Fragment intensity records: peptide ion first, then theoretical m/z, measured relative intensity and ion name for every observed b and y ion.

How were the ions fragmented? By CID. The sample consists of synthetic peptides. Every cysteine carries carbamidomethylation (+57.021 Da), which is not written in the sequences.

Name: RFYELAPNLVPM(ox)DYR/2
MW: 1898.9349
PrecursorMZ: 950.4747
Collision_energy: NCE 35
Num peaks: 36
304.18 2 b(2)+
338.18 100 y(2)+
439.23 1 b(7)++
453.21 2 y(3)+
455.23 1 y(7)++
467.24 1 b(3)+
496.25 8 b(8)++
512.25 1 y(8)++
596.28 18 b(4)+
596.29 18 y(10)++
600.24 1 y(4)+
602.33 1 b(10)++
697.30 9 y(5)+
709.37 4 b(5)+
717.36 1 y(12)++
724.37 1 b(12)++
780.40 9 b(6)+
781.89 6 b(13)++
796.37 2 y(6)+
863.42 1 b(14)++
872.42 4 y(14)++
877.46 5 b(7)+
991.50 3 b(8)+
1023.49 1 y(8)+
1104.58 4 b(9)+
1120.55 10 y(9)+
1191.58 4 y(10)+
1203.65 33 b(10)+
1300.70 1 b(11)+
1304.67 12 y(11)+
1433.71 1 y(12)+
1447.74 1 b(12)+
1562.77 84 b(13)+
1596.77 2 y(13)+
1725.83 2 b(14)+
1743.84 3 y(14)+

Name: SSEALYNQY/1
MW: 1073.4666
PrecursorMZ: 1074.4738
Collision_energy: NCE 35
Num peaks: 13
304.11 1 b(3)+
310.14 2 y(2)+
375.15 3 b(4)+
424.18 17 y(3)+
488.24 15 b(5)+
587.25 39 y(4)+
651.30 47 b(6)+
700.33 22 y(5)+
765.34 30 b(7)+
771.37 18 y(6)+
893.40 100 b(8)+
900.41 10 y(7)+
987.44 1 y(8)+

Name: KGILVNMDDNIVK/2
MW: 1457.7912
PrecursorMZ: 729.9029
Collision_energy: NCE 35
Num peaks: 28
246.18 5 y(2)+
299.21 7 b(3)+
313.21 7 b(6)++
352.18 4 y(6)++
359.27 2 y(3)+
412.29 10 b(4)+
436.24 3 b(8)++
473.31 21 y(4)+
511.36 15 b(5)+
524.26 2 y(9)++
550.77 2 b(10)++
588.34 16 y(5)+
607.32 20 b(11)++
625.40 100 b(6)+
637.34 6 y(11)++
703.36 28 y(6)+
756.44 43 b(7)+
834.40 15 y(7)+
871.47 11 b(8)+
948.45 25 y(8)+
986.50 20 b(9)+
1047.51 23 y(9)+
1100.54 16 b(10)+
1160.60 30 y(10)+
1213.62 18 b(11)+
1273.68 3 y(11)+
1312.69 36 b(12)+
1330.70 16 y(12)+